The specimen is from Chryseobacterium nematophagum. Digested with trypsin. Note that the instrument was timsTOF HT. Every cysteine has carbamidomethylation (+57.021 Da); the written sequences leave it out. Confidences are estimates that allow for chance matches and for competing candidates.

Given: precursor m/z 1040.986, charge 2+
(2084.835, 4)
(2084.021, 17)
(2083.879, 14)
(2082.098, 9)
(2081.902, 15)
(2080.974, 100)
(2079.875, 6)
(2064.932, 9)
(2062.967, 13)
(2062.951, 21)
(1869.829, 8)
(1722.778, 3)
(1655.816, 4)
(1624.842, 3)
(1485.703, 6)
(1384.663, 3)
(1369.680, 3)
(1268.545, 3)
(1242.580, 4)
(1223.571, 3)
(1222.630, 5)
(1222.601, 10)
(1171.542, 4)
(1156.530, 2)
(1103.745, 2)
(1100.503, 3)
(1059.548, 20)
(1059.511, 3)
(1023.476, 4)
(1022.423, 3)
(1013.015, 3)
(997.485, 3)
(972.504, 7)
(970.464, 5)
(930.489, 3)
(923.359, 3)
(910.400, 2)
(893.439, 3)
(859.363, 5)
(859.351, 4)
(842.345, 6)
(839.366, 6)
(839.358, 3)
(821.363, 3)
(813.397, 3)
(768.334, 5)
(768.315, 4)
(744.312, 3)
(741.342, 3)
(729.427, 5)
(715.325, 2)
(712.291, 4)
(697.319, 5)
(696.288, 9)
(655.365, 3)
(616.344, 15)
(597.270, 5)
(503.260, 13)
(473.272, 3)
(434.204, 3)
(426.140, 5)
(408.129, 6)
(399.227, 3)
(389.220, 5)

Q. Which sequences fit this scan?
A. VNGYYDFYSNEILNDVR, 99%

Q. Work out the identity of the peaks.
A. 2080.974 precursor | 1059.548 y9 | 616.344 y5 | 503.260 y4 | 1222.601 y10 | 972.504 y8 | 842.345 b7-NH3 | 597.270 b5 | 859.363 b7 | 729.427 y6 | 389.220 y3 | 712.291 b6 | 1022.423 b8 | 434.204 b4 | 1369.680 y11

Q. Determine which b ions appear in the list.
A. b4, b5, b6, b7 and b8.

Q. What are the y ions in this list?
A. y3, y4, y5, y6, y8, y9, y10 and y11.

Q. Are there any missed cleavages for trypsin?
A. Missed cleavages: none.

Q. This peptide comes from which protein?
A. TonB-dependent receptor (D1632_12670, A0A3M7L8W3), residues 202 to 218; it is shared, with other genes numbering 1.